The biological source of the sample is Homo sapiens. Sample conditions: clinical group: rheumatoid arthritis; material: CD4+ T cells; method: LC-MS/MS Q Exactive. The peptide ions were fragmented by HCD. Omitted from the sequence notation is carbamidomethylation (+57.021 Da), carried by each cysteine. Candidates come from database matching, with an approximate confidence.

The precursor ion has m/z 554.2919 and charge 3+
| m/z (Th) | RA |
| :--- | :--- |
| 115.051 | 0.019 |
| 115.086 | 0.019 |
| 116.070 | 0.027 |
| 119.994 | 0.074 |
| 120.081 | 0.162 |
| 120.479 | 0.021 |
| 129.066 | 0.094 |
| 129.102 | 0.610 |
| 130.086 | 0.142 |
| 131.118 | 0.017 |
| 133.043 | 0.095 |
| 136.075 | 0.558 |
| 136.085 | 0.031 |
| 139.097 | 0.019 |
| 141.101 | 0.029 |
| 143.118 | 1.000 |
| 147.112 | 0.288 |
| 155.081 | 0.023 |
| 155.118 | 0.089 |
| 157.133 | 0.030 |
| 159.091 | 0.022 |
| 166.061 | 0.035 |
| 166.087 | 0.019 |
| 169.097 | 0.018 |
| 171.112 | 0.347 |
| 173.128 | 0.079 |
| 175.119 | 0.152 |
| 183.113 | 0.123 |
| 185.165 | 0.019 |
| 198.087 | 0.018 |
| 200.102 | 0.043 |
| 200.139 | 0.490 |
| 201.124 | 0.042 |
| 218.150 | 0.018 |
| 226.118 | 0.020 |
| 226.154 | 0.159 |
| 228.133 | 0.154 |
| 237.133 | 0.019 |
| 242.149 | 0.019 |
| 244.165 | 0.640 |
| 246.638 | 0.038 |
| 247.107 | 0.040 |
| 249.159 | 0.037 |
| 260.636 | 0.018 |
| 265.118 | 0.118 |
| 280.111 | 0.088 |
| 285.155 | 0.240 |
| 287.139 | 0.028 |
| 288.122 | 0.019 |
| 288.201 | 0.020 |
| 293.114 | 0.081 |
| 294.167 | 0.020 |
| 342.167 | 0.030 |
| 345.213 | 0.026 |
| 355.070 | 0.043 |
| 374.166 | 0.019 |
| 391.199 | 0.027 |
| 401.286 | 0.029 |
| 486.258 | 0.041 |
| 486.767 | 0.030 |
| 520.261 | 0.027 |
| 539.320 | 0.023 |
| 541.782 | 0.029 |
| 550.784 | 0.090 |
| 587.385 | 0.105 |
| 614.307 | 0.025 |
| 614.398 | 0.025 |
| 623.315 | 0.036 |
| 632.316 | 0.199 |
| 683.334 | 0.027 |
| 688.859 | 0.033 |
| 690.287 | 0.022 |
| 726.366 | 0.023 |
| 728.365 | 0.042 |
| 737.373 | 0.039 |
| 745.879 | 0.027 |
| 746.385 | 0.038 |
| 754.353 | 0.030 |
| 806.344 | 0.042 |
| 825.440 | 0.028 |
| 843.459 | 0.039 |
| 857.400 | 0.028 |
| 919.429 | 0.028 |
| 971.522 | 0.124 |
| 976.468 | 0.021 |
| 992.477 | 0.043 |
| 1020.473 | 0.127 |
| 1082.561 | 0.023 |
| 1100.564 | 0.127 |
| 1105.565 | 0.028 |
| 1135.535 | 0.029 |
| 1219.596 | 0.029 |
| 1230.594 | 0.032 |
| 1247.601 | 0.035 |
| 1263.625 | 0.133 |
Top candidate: GLNIYEQNDRLTPK (99%)
Molecular formula: C72H117N21O24
Theoretical neutral mass: 1659.8580 Da
Precursor mass error: -2.5 ppm
Bonds covered: 10 of 13
Observed mass: 1659.854 Da
Residues the ladder does not order: G1-L2, N8-D9, R10-L11
What each peak is:
129.102,y1-H2O
130.086,y1-NH3
136.075,imm. Y
143.118,a2
147.112,y1
171.112,b2
200.139,int(LN-CO)
226.154,y2-H2O
228.133,int(LN)
244.165,y2
265.118,int(YE-CO)
285.155,b3
293.114,int(YE)
345.213,y3
391.199,int(NIY)
541.782,y9-H2O^2
550.784,y9^2
614.398,y5
623.315,y10-H2O^2
632.316,y10^2
688.859,y11^2
737.373,y12-NH3^2
745.879,y12^2
746.385,y12^2 isotope
843.459,y7
971.522,y8
1082.561,y9-H2O
1100.564,y9
1263.625,y10